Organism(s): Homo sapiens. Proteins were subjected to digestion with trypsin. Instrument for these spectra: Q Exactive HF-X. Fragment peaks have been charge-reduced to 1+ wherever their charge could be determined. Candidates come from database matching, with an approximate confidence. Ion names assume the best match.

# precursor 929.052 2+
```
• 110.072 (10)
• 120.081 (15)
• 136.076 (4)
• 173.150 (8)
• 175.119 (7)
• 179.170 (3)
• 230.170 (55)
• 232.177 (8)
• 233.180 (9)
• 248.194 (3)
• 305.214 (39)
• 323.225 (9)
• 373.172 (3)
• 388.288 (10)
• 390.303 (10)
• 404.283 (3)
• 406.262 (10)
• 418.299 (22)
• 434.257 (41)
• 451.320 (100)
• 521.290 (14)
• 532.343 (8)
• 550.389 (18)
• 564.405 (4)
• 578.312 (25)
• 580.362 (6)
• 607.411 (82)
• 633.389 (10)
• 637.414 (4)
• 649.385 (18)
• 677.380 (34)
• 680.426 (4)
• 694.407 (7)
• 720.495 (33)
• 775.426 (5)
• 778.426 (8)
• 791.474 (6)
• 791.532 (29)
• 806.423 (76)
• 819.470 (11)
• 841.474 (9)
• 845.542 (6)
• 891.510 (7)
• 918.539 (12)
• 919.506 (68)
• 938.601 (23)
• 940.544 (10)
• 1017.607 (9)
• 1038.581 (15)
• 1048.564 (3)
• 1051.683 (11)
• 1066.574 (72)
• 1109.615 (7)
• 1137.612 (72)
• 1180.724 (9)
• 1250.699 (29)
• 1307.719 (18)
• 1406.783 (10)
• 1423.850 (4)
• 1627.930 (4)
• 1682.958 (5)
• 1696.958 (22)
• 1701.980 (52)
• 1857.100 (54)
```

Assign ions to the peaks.
451.320 is y(1), 550.389 is y(2), 607.411 is y(3), 720.495 is y(4), 791.532 is y(5), 938.601 is y(6), 1051.683 is y(7), 1180.724 is y(8), 1423.850 is y(11), 434.257 is b(1), 521.290 is b(2), 578.312 is b(3), 677.380 is b(4), 806.423 is b(5), 919.506 is b(6), 1066.574 is b(7), 1137.612 is b(8), 1250.699 is b(9), 1307.719 is b(10), 1406.783 is b(11), 1048.564 is b(7)-H2O, 406.262 is a(1), 649.385 is a(4), 778.426 is a(5), 891.510 is a(6), 1038.581 is a(7), 1109.615 is a(8), 1857.100 is parent, 373.172 is int. SGVE, 120.081 is imm(F), 305.214 is whole tag

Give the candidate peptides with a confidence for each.
[TMTpro]-ESGVELFAIGVK[TMTpro]
Confidence: 0.99

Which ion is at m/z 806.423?
That peak, m/z 806.423, is b(5): the first 5 residues (ESGVE), charge 1+.

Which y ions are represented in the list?
y1, y2, y3, y4, y5, y6, y7, y8 and y11.

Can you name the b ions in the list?
b1, b2, b3, b4, b5, b6, b7, b8, b9, b10 and b11.